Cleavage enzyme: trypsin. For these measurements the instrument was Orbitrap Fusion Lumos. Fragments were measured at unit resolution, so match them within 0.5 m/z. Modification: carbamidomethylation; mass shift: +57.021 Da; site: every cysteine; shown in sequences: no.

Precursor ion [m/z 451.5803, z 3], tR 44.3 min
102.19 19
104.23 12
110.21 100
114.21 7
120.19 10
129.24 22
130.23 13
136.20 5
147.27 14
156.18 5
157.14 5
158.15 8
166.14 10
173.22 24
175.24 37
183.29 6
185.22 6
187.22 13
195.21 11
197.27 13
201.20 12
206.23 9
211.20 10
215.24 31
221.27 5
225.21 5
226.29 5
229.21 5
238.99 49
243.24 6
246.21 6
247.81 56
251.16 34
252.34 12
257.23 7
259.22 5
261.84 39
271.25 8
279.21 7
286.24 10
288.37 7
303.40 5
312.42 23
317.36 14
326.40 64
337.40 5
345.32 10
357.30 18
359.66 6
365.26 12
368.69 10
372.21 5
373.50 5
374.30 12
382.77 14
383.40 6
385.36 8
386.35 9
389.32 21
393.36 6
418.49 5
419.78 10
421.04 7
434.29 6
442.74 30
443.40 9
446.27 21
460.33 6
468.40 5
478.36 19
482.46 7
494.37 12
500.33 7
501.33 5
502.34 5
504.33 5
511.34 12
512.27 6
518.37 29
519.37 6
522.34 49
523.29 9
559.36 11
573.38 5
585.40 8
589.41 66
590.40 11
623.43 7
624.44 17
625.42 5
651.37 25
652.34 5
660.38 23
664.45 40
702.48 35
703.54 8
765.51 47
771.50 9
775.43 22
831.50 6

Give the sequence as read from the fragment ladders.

Precursor (3+) at m/z 451.5803: neutral mass 1351.719 Da.

y-ion series, C-terminus onward, starting at 19.018 (water plus a proton):
y1 175.24: +156.22 = R
y2 288.37: +113.13 = L/I
y3 389.32: +100.95 = T
y4 518.37: +129.05 = E
y5 589.41: +71.04 = A
y6 702.48: +113.07 = L/I
y7 831.50: +129.02 = E
Spacing between the final y ion and MH+: 521.23 = an open gap

b series, reading in from the N-terminus, initial value a proton (1.007):
b2 286.24: +285.23 = a gap (could be E + R, or V + W, in either order)
b3 385.36: +99.12 = V
b4 522.34: +136.98 = H
b5 651.37: +129.03 = E

What the steps support is [285.23 Da]VHELAETLR; they leave the rest open. L is written for L/I.

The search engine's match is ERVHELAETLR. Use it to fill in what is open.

The gap of 285.23 is ER, calculated 285.144.
Peptide mass: 1351.721 Da (calculated).

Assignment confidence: 99%
Peak labels:
- 175.24: y(1)
- 288.37: y(2)
- 389.32: y(3)
- 195.21: y(3)^2+
- 518.37: y(4)
- 589.41: y(5)
- 702.48: y(6)
- 831.50: y(7)
- 286.24: b(2)
- 385.36: b(3)
- 522.34: b(4)
- 261.84: b(4)^2+
- 651.37: b(5)
- 326.40: b(5)^2+
- 382.77: b(6)^2+
- 157.14: y(1)-18
- 158.15: y(1)-17
- 271.25: y(2)-17
- 500.33: y(4)-18
- 504.33: b(4)-18
- 317.36: b(5)-18^2+
- 102.19: a(1)
- 357.30: a(3)
- 494.37: a(4)
- 110.21: immonium H
- 519.37: y(4) M+1
- 523.29: b(4) M+1
- 590.40: y(5) M+1
- 652.34: b(5) M+1
- 703.54: y(6) M+1